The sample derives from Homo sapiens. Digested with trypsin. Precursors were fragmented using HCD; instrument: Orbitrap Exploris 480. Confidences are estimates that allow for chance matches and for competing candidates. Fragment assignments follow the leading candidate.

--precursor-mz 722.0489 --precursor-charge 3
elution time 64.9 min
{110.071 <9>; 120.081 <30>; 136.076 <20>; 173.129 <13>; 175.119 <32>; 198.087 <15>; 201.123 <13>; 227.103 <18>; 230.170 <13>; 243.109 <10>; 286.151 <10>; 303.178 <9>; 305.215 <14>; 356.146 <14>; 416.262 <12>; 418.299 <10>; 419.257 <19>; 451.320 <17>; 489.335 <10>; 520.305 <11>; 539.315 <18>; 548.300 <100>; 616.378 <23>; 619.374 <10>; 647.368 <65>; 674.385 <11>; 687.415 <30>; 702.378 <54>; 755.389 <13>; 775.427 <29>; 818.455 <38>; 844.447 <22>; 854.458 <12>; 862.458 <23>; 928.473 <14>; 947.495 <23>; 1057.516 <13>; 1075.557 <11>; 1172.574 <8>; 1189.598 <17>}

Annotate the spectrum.
* 175.119 = y1
* 303.178 = y2
* 416.262 = y3
* 616.378 = y5
* 687.415 = y6
* 818.455 = y7
* 947.495 = y8
* 1075.557 = y9
* 1189.598 = y10
* 419.257 = b1
* 548.300 = b2
* 647.368 = b3
* 775.427 = b4
* 862.458 = b5
* 286.151 = y2-NH3
* 1172.574 = y10-NH3
* 844.447 = b5-H2O
* 520.305 = a2
* 619.374 = a3
* 173.129 = internal SL-CO
* 201.123 = internal SL
* 243.109 = internal NQ
* 305.215 = cleaved tag

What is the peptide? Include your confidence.
[+304.2071]-NEVQSLNQEMASLLQR
Est. probability: 0.99
Alternative assignments: none in contention